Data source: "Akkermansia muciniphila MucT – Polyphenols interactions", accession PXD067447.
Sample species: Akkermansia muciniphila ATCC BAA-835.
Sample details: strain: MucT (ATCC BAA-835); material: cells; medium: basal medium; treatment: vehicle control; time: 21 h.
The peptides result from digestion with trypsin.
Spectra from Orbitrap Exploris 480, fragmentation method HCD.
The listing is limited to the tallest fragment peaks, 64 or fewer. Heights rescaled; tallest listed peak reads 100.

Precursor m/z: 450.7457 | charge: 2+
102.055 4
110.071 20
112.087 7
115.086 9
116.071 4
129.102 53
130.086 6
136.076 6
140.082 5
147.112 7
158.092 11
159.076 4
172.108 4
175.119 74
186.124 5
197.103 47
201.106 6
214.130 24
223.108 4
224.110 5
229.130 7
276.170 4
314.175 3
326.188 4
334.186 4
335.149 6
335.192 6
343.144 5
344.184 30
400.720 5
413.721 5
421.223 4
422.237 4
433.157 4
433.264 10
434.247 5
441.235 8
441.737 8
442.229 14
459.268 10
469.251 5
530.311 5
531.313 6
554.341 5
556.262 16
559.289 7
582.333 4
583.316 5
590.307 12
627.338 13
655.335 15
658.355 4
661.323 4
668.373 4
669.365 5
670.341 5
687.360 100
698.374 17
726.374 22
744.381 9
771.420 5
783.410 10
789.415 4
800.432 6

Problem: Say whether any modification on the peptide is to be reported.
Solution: Negative.

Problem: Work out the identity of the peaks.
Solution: 175.119 y1; 459.268 y4; 590.307 y5; 687.360 y6; 344.184 y6²⁺; 422.237 y7²⁺; 214.130 b2; 556.262 b5; 655.335 b6; 726.374 b7; 158.092 y1-NH3; 229.130 y2-NH3; 670.341 y6-NH3; 413.721 y7-NH3²⁺; 197.103 b2-NH3; 627.338 a6; 698.374 a7; 441.737 precursor-H2O²⁺; 343.144 PMN internal; 112.087 imm. R-NH3

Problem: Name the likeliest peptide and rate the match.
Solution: GRPMNVAR
Estimated confidence: 99%
Alternative assignments: none

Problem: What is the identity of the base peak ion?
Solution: m/z 687.360 is labelled y6, which refers to the last 6 residues (PMNVAR), charge 1+.

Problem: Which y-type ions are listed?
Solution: y1, y4, y5, y6 and y7.